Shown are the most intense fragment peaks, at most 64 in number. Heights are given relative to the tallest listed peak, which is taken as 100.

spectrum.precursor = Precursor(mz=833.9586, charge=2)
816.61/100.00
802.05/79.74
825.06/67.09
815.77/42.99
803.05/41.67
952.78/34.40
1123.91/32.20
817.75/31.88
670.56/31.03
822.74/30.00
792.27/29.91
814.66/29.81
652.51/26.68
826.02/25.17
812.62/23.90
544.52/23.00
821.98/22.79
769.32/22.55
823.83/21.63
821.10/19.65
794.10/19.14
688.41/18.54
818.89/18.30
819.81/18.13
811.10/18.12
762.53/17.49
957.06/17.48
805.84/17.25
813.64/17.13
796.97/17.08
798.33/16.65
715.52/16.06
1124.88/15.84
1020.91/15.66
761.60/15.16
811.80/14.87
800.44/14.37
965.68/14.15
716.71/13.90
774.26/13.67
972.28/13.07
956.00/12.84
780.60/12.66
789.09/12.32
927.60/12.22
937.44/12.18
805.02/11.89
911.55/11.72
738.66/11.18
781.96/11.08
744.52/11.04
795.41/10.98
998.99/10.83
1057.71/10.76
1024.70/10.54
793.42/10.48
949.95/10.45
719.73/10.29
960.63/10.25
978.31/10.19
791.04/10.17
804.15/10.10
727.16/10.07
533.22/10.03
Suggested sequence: KALASEDPVLVGPGEGK (85%); alternatively another sequence or form (15%)
Elemental formula: C73H123N19O25; Monoisotopic mass: 1665.8938 Da; Bonds covered: 5 of 16; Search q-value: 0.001; Taxon: Selaginella moellendorffii; Precursor neutral mass: 1665.903 Da
Identified fragments:
  825.06 precursor-H2O++
  952.78 y10
  1123.91 b11
  812.62 b8
  544.52 y6
  715.52 b7
  1124.88 b11 isotope
  911.55 b9
  1024.70 b10

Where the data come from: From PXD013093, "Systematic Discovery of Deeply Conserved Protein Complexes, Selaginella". Sample origin: Selaginella moellendorffii. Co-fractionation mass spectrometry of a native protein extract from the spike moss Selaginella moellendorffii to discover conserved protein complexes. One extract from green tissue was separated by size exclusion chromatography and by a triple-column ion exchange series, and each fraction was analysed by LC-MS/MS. The sample: run type: fraction series; material: green tissue; extract: native protein extract, size exclusion chromatography; fraction: SEC fraction 20. Digestion of the proteins employed trypsin. Run on Orbitrap Fusion Lumos. Expect fragment mass errors of up to 0.5 m/z.